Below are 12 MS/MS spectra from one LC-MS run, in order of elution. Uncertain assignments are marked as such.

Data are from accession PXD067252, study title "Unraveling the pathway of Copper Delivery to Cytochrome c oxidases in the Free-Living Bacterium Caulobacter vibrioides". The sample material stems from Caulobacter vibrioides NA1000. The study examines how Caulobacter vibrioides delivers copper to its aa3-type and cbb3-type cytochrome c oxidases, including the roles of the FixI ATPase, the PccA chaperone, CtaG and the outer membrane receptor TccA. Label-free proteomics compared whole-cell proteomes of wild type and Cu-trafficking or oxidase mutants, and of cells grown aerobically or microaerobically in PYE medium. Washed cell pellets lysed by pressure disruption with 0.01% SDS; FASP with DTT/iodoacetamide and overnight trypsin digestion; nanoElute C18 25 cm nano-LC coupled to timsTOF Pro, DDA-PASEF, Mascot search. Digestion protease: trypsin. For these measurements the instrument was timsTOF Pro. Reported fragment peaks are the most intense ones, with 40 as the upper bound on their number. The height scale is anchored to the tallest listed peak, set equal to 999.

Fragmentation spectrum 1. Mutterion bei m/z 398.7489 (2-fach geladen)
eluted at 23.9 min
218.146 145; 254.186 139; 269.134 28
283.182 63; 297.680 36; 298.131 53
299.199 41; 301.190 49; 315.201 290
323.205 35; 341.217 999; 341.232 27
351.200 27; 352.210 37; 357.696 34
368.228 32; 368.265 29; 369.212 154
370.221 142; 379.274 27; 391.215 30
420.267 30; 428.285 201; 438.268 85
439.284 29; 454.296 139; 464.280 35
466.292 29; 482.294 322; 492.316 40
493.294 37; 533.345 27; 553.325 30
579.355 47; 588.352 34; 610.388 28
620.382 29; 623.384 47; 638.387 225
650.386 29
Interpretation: SVT(-h2o)VIPAK
Estimated confidence: weak
Competing matches: S(-h2o)VTVIPAK (very weak)
Too few site-determining ions to place the modification firmly.
Fragment annotation, taking the likeliest candidate:
218.146 145 y2; 254.186 139 ?; 269.134 28 ?
283.182 63 ?; 297.680 36 ?; 298.131 53 ?
299.199 41 ?; 301.190 49 ?; 315.201 290 y3
323.205 35 ?; 341.217 999 a4; 341.232 27 ?
351.200 27 b4-H2O; 352.210 37 ?; 357.696 34 ?
368.228 32 ?; 368.265 29 ?; 369.212 154 b4
370.221 142 ?; 379.274 27 ?; 391.215 30 ?
420.267 30 ?; 428.285 201 y4; 438.268 85 ?
439.284 29 ?; 454.296 139 ?; 464.280 35 b5-H2O
466.292 29 ?; 482.294 322 b5; 492.316 40 ?
493.294 37 ?; 533.345 27 ?; 553.325 30 ?
579.355 47 b6; 588.352 34 ?; 610.388 28 y6
620.382 29 ?; 623.384 47 ?; 638.387 225 ?
650.386 29 b7

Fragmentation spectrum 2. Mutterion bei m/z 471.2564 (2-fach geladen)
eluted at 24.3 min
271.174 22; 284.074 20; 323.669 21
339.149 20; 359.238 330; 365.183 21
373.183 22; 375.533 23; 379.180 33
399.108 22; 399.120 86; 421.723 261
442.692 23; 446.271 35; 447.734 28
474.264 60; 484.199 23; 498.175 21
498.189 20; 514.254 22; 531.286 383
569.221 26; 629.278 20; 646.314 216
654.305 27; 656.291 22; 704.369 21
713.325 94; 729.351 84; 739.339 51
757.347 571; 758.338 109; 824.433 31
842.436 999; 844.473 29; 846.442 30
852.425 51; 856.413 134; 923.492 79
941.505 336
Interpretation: VLT(-h2o)DGDALR
Estimated confidence: strong
Modified residues: dehydration on T3
Fragment annotation:
271.174 22 y2-NH3; 284.074 20 ?; 323.669 21 ?
339.149 20 ?; 359.238 330 y3; 365.183 21 y7^2
373.183 22 ?; 375.533 23 ?; 379.180 33 ?
399.108 22 ?; 399.120 86 ?; 421.723 261 y8^2
442.692 23 ?; 446.271 35 ?; 447.734 28 ?
474.264 60 y4; 484.199 23 ?; 498.175 21 ?
498.189 20 ?; 514.254 22 y5-NH3; 531.286 383 y5
569.221 26 ?; 629.278 20 y6-NH3; 646.314 216 y6
654.305 27 b7; 656.291 22 ?; 704.369 21 ?
713.325 94 ?; 729.351 84 y7; 739.339 51 ?
757.347 571 ?; 758.338 109 ?; 824.433 31 y8-H2O
842.436 999 y8; 844.473 29 ?; 846.442 30 ?
852.425 51 ?; 856.413 134 ?; 923.492 79 ?
941.505 336 prec

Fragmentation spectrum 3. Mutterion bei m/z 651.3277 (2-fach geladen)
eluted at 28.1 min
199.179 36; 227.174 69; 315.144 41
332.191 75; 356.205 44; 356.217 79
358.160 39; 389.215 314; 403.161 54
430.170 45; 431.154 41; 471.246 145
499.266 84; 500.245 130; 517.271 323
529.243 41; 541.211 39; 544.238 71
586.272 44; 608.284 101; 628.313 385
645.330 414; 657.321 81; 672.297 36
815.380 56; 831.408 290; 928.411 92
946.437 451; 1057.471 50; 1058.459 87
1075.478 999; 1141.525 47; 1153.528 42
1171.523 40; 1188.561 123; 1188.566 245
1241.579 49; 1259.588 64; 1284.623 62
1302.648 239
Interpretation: LLEDWQQGGQK
Estimated confidence: very strong
Modified residues: none
Fragment annotation:
199.179 36 a2; 227.174 69 b2; 315.144 41 internal WQ
332.191 75 y3; 356.205 44 ?; 356.217 79 b3
358.160 39 internal LED; 389.215 314 y4; 403.161 54 ?
430.170 45 internal DWQ; 431.154 41 internal EDW; 471.246 145 b4
499.266 84 ?; 500.245 130 y5-NH3; 517.271 323 y5
529.243 41 y9-H2O^2; 541.211 39 ?; 544.238 71 internal LEDW
586.272 44 y10-NH3^2; 608.284 101 ?; 628.313 385 y6-NH3
645.330 414 y6; 657.321 81 b5; 672.297 36 ?
815.380 56 ?; 831.408 290 y7; 928.411 92 ?
946.437 451 y8; 1057.471 50 y9-H2O; 1058.459 87 y9-NH3
1075.478 999 y9; 1141.525 47 ?; 1153.528 42 ?
1171.523 40 y10-NH3; 1188.561 123 ?; 1188.566 245 y10
1241.579 49 ?; 1259.588 64 ?; 1284.623 62 ?
1302.648 239 ?

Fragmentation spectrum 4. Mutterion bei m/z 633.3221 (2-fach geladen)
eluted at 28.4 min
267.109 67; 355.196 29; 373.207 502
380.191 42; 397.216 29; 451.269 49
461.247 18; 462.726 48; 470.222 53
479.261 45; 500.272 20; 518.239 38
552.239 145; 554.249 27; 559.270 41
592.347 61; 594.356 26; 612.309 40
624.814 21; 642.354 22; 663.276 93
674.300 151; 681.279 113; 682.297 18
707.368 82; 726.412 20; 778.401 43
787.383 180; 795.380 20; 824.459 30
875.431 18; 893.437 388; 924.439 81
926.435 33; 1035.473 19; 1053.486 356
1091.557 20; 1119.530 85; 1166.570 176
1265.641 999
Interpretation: VIEHLDADPEK
Estimated confidence: very strong
Modified residues: none
Fragment annotation:
267.109 67 internal EH; 355.196 29 y3-H2O; 373.207 502 y3
380.191 42 internal IEH; 397.216 29 ?; 451.269 49 a4
461.247 18 b4-H2O; 462.726 48 y8^2; 470.222 53 y4-H2O
479.261 45 b4; 500.272 20 ?; 518.239 38 y9-H2O^2
552.239 145 ?; 554.249 27 ?; 559.270 41 y5
592.347 61 b5; 594.356 26 ?; 612.309 40 ?
624.814 21 prec-NH3^2; 642.354 22 ?; 663.276 93 ?
674.300 151 y6; 681.279 113 ?; 682.297 18 ?
707.368 82 b6; 726.412 20 ?; 778.401 43 b7
787.383 180 y7; 795.380 20 ?; 824.459 30 ?
875.431 18 b8-H2O; 893.437 388 b8; 924.439 81 y8
926.435 33 ?; 1035.473 19 y9-H2O; 1053.486 356 y9
1091.557 20 ?; 1119.530 85 b10; 1166.570 176 y10
1265.641 999 prec

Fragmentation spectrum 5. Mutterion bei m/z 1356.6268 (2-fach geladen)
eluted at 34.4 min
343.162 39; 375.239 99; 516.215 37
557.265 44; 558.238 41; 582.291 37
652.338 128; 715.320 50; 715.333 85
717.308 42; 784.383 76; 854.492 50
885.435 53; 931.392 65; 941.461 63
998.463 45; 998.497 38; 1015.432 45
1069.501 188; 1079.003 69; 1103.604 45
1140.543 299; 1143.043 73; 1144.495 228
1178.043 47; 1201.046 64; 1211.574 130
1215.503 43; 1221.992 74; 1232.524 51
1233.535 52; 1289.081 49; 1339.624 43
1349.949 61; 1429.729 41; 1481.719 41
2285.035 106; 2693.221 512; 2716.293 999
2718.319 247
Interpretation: VDVNQ(deam)GTTDVDSPTAAAAGGTMNYVTR
Estimated confidence: moderate
Competing matches: VDVN(deam)QGTTDVDSPTAAAAGGTMNYVTR (very weak)
Too few site-determining ions to place the modification firmly.
Fragment annotation, taking the likeliest candidate:
343.162 39 internal VNQ(deam); 375.239 99 y3; 516.215 37 ?
557.265 44 b5; 558.238 41 ?; 582.291 37 ?
652.338 128 y5; 715.320 50 b7; 715.333 85 ?
717.308 42 ?; 784.383 76 y16^2; 854.492 50 ?
885.435 53 ?; 931.392 65 b9; 941.461 63 y8
998.463 45 y9; 998.497 38 ?; 1015.432 45 ?
1069.501 188 y10; 1079.003 69 ?; 1103.604 45 ?
1140.543 299 y11; 1143.043 73 y23^2; 1144.495 228 ?
1178.043 47 ?; 1201.046 64 ?; 1211.574 130 y12
1215.503 43 b12-NH3; 1221.992 74 ?; 1232.524 51 b12
1233.535 52 b12 iso1; 1289.081 49 ?; 1339.624 43 ?
1349.949 61 ?; 1429.729 41 ?; 1481.719 41 ?
2285.035 106 y23; 2693.221 512 ?; 2716.293 999 ?
2718.319 247 ?

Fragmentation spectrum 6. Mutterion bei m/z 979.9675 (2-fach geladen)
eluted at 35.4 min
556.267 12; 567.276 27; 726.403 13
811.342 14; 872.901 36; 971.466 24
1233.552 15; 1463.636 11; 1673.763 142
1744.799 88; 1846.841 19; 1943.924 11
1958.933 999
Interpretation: LTAPLTEDGHIDEGEYAK
Estimated confidence: strong
Modified residues: none
Fragment annotation:
556.267 12 ?; 567.276 27 y5; 726.403 13 b7
811.342 14 y7; 872.901 36 y16^2; 971.466 24 prec-NH3^2
1233.552 15 y11; 1463.636 11 y13; 1673.763 142 y15
1744.799 88 y16; 1846.841 19 ?; 1943.924 11 ?
1958.933 999 prec

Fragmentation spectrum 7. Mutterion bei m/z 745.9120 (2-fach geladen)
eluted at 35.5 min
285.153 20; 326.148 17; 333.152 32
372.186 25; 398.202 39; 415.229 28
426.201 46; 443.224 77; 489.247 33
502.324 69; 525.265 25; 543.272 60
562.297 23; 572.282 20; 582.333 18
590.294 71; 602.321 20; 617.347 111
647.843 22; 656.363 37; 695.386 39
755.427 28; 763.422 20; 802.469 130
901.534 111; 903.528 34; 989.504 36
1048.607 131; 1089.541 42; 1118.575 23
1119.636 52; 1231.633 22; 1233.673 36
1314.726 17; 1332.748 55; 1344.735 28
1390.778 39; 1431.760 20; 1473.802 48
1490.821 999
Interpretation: TGVNAFVGKDELLK
Estimated confidence: very strong
Modified residues: none
Fragment annotation:
285.153 20 internal VNA; 326.148 17 ?; 333.152 32 ?
372.186 25 b4; 398.202 39 ?; 415.229 28 a5
426.201 46 b5-NH3; 443.224 77 b5; 489.247 33 ?
502.324 69 y4; 525.265 25 ?; 543.272 60 ?
562.297 23 a6; 572.282 20 b6-H2O; 582.333 18 ?
590.294 71 b6; 602.321 20 ?; 617.347 111 y5
647.843 22 ?; 656.363 37 ?; 695.386 39 y13^2
755.427 28 ?; 763.422 20 ?; 802.469 130 y7
901.534 111 y8; 903.528 34 ?; 989.504 36 b10
1048.607 131 y9; 1089.541 42 ?; 1118.575 23 ?
1119.636 52 y10; 1231.633 22 b12; 1233.673 36 y11
1314.726 17 y12-H2O; 1332.748 55 y12; 1344.735 28 b13
1390.778 39 ?; 1431.760 20 ?; 1473.802 48 ?
1490.821 999 prec

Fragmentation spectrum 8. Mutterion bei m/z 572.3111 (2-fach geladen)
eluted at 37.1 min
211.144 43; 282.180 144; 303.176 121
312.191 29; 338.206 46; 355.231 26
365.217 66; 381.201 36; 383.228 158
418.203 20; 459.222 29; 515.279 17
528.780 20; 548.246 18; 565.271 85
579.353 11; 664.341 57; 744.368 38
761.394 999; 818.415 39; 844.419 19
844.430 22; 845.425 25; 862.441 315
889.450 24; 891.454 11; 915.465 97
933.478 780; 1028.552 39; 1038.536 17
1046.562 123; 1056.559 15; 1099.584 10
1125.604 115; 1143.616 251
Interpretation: PIATPVFDGAR
Estimated confidence: very strong
Modified residues: none
Fragment annotation:
211.144 43 b2; 282.180 144 b3; 303.176 121 y3
312.191 29 ?; 338.206 46 ?; 355.231 26 a4
365.217 66 b4-H2O; 381.201 36 y7^2; 383.228 158 b4
418.203 20 y4; 459.222 29 internal PVFD; 515.279 17 ?
528.780 20 ?; 548.246 18 y5-NH3; 565.271 85 y5
579.353 11 b6; 664.341 57 y6; 744.368 38 y7-NH3
761.394 999 y7; 818.415 39 ?; 844.419 19 ?
844.430 22 y8-H2O; 845.425 25 ?; 862.441 315 y8
889.450 24 ?; 891.454 11 ?; 915.465 97 y9-H2O
933.478 780 y9; 1028.552 39 y10-H2O; 1038.536 17 ?
1046.562 123 y10; 1056.559 15 ?; 1099.584 10 ?
1125.604 115 ?; 1143.616 251 prec

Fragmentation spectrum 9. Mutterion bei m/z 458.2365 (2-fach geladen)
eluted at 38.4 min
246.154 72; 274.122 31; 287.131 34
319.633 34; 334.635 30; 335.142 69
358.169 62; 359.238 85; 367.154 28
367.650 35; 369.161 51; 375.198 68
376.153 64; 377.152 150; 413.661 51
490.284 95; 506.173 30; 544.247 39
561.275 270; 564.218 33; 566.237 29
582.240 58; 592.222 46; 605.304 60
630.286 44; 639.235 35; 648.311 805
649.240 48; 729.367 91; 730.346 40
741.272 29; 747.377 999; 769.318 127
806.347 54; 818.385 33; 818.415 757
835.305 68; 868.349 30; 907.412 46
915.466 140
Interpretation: PAVSWAER
Estimated confidence: very strong
Modified residues: none
Fragment annotation:
246.154 72 ?; 274.122 31 ?; 287.131 34 ?
319.633 34 ?; 334.635 30 ?; 335.142 69 ?
358.169 62 y3-NH3; 359.238 85 ?; 367.154 28 ?
367.650 35 ?; 369.161 51 ?; 375.198 68 y3
376.153 64 ?; 377.152 150 ?; 413.661 51 ?
490.284 95 ?; 506.173 30 ?; 544.247 39 y4-NH3
561.275 270 y4; 564.218 33 ?; 566.237 29 ?
582.240 58 ?; 592.222 46 ?; 605.304 60 ?
630.286 44 ?; 639.235 35 ?; 648.311 805 y5
649.240 48 ?; 729.367 91 y6-H2O; 730.346 40 y6-NH3
741.272 29 ?; 747.377 999 y6; 769.318 127 ?
806.347 54 ?; 818.385 33 ?; 818.415 757 y7
835.305 68 ?; 868.349 30 ?; 907.412 46 ?
915.466 140 prec

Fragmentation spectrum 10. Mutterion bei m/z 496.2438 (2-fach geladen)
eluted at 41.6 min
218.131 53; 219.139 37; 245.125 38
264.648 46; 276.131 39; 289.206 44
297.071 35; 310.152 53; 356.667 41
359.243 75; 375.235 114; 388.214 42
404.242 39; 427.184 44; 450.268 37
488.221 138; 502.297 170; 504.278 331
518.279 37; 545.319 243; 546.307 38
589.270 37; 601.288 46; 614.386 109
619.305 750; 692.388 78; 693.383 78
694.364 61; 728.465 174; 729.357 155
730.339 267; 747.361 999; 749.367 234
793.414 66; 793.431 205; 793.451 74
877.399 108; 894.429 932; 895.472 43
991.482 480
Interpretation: PFQDESLR
Estimated confidence: very strong
Modified residues: none
Fragment annotation:
218.131 53 ?; 219.139 37 ?; 245.125 38 b2
264.648 46 ?; 276.131 39 internal FQ; 289.206 44 ?
297.071 35 ?; 310.152 53 y5^2; 356.667 41 ?
359.243 75 ?; 375.235 114 y3; 388.214 42 ?
404.242 39 ?; 427.184 44 ?; 450.268 37 ?
488.221 138 ?; 502.297 170 ?; 504.278 331 y4
518.279 37 ?; 545.319 243 ?; 546.307 38 ?
589.270 37 ?; 601.288 46 y5-H2O; 614.386 109 ?
619.305 750 y5; 692.388 78 ?; 693.383 78 ?
694.364 61 ?; 728.465 174 ?; 729.357 155 y6-H2O
730.339 267 y6-NH3; 747.361 999 y6; 749.367 234 ?
793.414 66 ?; 793.431 205 ?; 793.451 74 ?
877.399 108 y7-NH3; 894.429 932 y7; 895.472 43 ?
991.482 480 prec

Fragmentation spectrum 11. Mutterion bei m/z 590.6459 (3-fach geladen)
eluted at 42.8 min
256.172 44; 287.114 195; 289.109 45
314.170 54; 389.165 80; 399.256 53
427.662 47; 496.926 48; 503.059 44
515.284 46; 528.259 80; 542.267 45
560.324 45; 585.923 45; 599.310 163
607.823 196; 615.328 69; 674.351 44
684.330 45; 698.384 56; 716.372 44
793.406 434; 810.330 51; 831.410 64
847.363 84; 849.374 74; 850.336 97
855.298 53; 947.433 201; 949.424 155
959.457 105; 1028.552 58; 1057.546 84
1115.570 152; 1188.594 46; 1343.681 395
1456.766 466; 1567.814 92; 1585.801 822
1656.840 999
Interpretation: IAEIEVRPFDSLLMH
Estimated confidence: very strong
Modified residues: none
Fragment annotation:
256.172 44 ?; 287.114 195 y2; 289.109 45 ?
314.170 54 b3; 389.165 80 ?; 399.256 53 ?
427.662 47 ?; 496.926 48 ?; 503.059 44 ?
515.284 46 ?; 528.259 80 ?; 542.267 45 ?
560.324 45 ?; 585.923 45 ?; 599.310 163 y10-NH3^2
607.823 196 y10^2; 615.328 69 ?; 674.351 44 ?
684.330 45 ?; 698.384 56 ?; 716.372 44 ?
793.406 434 y13^2; 810.330 51 ?; 831.410 64 ?
847.363 84 ?; 849.374 74 ?; 850.336 97 ?
855.298 53 ?; 947.433 201 ?; 949.424 155 ?
959.457 105 y8; 1028.552 58 ?; 1057.546 84 ?
1115.570 152 y9; 1188.594 46 ?; 1343.681 395 y11
1456.766 466 y12; 1567.814 92 y13-H2O; 1585.801 822 y13
1656.840 999 y14

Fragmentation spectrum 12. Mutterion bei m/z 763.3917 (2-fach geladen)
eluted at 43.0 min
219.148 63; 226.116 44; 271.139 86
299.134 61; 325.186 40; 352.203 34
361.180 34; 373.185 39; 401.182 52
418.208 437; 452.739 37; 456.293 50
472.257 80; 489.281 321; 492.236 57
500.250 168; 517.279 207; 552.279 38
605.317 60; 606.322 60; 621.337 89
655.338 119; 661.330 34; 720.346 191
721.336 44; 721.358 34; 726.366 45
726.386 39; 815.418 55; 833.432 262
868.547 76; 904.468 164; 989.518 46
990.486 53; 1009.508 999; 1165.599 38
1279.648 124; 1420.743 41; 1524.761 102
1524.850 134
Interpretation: FVNGVPWAHLDIAS
Estimated confidence: very strong
Modified residues: none
Fragment annotation:
219.148 63 a2; 226.116 44 ?; 271.139 86 internal VNG
299.134 61 ?; 325.186 40 ?; 352.203 34 ?
361.180 34 b3; 373.185 39 ?; 401.182 52 b4-NH3
418.208 437 b4; 452.739 37 ?; 456.293 50 ?
472.257 80 ?; 489.281 321 a5; 492.236 57 internal PWAH
500.250 168 b5-NH3; 517.279 207 b5; 552.279 38 ?
605.317 60 internal PWAHL; 606.322 60 ?; 621.337 89 ?
655.338 119 y6; 661.330 34 ?; 720.346 191 internal PWAHLD
721.336 44 ?; 721.358 34 ?; 726.366 45 ?
726.386 39 y7; 815.418 55 ?; 833.432 262 ?
868.547 76 ?; 904.468 164 ?; 989.518 46 ?
990.486 53 b9-H2O; 1009.508 999 y9; 1165.599 38 y11
1279.648 124 y12; 1420.743 41 b13; 1524.761 102 ?
1524.850 134 ?